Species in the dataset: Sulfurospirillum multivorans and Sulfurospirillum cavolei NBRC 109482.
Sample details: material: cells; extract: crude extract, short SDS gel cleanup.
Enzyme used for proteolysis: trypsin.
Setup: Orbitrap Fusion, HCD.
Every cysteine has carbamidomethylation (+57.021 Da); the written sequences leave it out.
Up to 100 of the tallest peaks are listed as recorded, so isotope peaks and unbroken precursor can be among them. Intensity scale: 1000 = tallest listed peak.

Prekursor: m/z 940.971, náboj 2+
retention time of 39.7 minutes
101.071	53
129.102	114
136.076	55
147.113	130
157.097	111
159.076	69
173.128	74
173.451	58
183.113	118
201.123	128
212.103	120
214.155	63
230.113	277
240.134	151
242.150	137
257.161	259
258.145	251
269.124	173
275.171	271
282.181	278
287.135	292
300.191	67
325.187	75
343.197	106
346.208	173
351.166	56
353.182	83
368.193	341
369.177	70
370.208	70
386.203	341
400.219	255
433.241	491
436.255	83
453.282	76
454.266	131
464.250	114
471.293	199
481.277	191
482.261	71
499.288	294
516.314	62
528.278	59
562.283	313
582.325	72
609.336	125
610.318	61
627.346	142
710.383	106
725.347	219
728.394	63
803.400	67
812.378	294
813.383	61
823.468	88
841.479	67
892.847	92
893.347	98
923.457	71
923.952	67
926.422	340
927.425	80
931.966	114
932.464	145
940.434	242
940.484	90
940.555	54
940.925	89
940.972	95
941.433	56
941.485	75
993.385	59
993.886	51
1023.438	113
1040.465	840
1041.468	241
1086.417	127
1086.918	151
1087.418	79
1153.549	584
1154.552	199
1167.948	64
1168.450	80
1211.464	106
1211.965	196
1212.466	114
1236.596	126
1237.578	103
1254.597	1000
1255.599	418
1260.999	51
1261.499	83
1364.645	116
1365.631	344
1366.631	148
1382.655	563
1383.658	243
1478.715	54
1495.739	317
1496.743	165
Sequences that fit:
  VGTQLQTLNNSYESAQK (confidence 0.99)
Elemental formula: C79H129N23O30
Theoretical neutral mass: 1879.9276 Da
Matched intensity: 79%
Bonds covered: 15 of 16
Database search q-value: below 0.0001
Protein's organism: Sulfurospirillum multivorans
Observed mass: 1879.927 Da
Residues the ladder does not order: V1-G2
Ions assigned: 101.07 Q immonium | 129.10 a2 | 136.08 Y immonium | 147.11 y1 | 157.10 b2 | 159.08 internal GT | 212.10 internal TQ-H2O | 214.16 internal QL-CO | 230.11 internal TQ | 240.13 b3-H2O | 242.15 internal QL | 257.16 y2-H2O | 258.15 b3 | 269.12 internal GTQ-H2O | 275.17 y2 | 287.14 internal GTQ | 325.19 internal TQL-H2O | 343.20 internal TQL | 346.21 y3 | 368.19 b4-H2O | 369.18 b4-NH3 | 370.21 internal QLQ | 386.20 b4 | 400.22 internal GTQL | 433.24 y4 | 471.29 a5 | 481.28 b5-H2O | 482.26 b5-NH3 | 499.29 b5 | 562.28 y5 | 609.34 b6-H2O | 610.32 b6-NH3 | 627.35 b6 | 710.38 b7-H2O | 725.35 y6 | 728.39 b7 | 803.40 y14-H2O 2+ | 812.38 y7 | 813.38 y7 isotope | 823.47 b8-H2O | 841.48 b8 | 926.42 y8 | 927.43 y8 isotope | 931.97 precursor-H2O 2+ | 932.46 precursor-NH3 2+ | 940.97 precursor 2+ | 1023.44 y9-NH3 | 1040.47 y9 | 1041.47 y9 isotope | 1153.55 y10 | 1154.55 y10 isotope | 1236.60 y11-H2O | 1237.58 y11-NH3 | 1254.60 y11 | 1255.60 y11 isotope | 1364.65 y12-H2O | 1365.63 y12-NH3 | 1366.63 y12-NH3 isotope | 1382.66 y12 | 1383.66 y12 isotope | 1478.72 y13-NH3 | 1495.74 y13 | 1496.74 y13 isotope